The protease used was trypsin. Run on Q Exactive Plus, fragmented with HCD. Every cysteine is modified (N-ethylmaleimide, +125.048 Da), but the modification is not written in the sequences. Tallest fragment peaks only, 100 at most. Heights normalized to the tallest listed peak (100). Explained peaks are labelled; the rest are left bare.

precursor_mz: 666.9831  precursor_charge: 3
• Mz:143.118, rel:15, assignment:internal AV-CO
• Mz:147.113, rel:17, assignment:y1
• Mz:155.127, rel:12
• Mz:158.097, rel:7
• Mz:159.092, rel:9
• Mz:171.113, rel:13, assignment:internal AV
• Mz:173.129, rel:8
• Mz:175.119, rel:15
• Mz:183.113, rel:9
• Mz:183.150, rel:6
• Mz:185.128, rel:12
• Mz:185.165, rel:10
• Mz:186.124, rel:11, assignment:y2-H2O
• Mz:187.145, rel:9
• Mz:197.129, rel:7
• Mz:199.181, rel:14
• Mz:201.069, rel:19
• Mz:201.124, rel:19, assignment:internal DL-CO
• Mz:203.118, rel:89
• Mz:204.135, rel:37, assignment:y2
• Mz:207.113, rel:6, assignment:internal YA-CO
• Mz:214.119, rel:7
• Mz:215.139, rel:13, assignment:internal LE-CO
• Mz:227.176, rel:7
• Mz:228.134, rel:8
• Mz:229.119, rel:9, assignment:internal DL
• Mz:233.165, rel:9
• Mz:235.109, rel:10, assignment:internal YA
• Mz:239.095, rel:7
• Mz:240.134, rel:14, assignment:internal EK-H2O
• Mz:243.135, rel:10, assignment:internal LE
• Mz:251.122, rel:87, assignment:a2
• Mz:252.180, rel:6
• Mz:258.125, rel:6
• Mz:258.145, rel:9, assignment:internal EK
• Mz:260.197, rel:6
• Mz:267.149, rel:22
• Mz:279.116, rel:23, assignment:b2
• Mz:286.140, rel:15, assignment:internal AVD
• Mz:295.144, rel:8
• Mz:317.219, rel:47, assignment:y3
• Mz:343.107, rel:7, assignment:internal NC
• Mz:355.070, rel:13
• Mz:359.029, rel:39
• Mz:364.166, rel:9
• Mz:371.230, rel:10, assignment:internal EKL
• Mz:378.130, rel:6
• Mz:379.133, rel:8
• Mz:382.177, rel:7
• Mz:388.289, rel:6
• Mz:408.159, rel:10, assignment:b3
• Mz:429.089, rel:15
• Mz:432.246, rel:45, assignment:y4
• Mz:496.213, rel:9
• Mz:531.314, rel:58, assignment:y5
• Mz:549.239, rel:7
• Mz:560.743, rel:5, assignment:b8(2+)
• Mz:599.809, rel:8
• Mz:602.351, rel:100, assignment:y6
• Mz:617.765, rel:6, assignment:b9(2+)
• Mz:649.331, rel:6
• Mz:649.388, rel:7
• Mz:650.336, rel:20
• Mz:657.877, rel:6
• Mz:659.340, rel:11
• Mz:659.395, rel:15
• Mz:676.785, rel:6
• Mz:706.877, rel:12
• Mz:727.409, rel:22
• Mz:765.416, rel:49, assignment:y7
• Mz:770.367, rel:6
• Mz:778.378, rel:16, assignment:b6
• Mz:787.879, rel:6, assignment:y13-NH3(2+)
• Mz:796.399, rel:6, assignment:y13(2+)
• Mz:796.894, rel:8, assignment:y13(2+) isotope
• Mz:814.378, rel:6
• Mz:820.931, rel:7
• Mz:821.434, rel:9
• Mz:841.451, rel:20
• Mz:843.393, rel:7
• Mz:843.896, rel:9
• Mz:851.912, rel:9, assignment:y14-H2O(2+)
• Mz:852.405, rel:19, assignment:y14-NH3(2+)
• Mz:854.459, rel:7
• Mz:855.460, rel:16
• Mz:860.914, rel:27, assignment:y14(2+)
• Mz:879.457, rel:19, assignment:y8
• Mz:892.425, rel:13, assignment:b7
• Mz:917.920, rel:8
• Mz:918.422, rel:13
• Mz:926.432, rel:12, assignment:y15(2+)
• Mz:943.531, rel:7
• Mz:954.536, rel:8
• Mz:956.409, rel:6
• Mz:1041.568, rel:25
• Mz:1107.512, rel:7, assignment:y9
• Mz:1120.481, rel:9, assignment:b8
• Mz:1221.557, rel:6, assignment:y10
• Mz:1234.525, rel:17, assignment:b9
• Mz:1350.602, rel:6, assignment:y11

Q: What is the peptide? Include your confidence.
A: FMEKLENCNYAVDLGK
Assignment confidence: confident
Other contenders: none in contention

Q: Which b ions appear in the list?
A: b2, b3, b6, b7, b8 and b9.

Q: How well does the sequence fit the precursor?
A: The expected m/z is 666.9815, making the error +2.4 ppm.

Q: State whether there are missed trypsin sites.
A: 1, located after K4.

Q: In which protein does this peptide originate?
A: SD23213p (Fim-RD, D0IQI3), residues 451 to 466; number of other genes with the same peptide: 2.